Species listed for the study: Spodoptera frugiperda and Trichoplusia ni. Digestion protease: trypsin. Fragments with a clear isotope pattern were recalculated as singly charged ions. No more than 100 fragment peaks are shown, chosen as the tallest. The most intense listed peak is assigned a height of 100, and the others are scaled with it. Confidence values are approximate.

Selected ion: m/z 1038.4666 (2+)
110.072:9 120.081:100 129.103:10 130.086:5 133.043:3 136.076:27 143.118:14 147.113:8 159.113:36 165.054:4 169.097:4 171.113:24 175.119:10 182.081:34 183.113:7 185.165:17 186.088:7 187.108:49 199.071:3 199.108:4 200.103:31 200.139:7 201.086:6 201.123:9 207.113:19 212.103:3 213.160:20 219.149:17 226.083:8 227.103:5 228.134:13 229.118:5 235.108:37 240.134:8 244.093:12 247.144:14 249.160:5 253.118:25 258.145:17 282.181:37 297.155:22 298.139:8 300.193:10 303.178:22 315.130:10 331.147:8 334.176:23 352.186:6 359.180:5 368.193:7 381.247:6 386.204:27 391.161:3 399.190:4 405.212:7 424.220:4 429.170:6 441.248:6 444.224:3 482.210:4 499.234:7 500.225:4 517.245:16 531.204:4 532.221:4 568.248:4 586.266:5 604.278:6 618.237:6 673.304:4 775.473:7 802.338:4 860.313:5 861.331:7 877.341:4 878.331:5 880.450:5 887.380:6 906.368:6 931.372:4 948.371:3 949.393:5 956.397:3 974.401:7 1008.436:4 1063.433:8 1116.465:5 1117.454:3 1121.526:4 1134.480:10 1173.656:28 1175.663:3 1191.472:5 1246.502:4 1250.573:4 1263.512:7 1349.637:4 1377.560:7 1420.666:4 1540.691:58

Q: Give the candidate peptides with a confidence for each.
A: SVAQMSSEENAENISFVAY
Reliability: 99%

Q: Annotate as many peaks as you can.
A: immonium F at 120.081 | immonium Y at 136.076 | a2 at 159.113 | b2-H2O at 169.097 | y1 at 182.081 | b2 at 187.108 | y2-H2O at 235.108 | b3-H2O at 240.134 | y2 at 253.118 | b3 at 258.145 | ENA internal at 315.130 | y3-H2O at 334.176 | y3 at 352.186 | b4-H2O at 368.193 | b4 at 386.204 | SFVA internal at 405.212 | NAEN internal at 429.170 | b5-H2O at 499.234 | b5 at 517.245 | b6-H2O at 586.266 | b6 at 604.278 | b7-H2O at 673.304 | b8-H2O at 802.338 | b9 at 949.393 | b10 at 1063.433 | b11-H2O at 1116.465 | b11-NH3 at 1117.454 | b11 at 1134.480 | b12 at 1263.512 | b13 at 1377.560

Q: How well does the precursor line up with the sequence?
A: Taking 1038.4650 as the calculated m/z, the error equals +1.6 ppm.

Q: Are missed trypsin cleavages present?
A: No missed cleavages.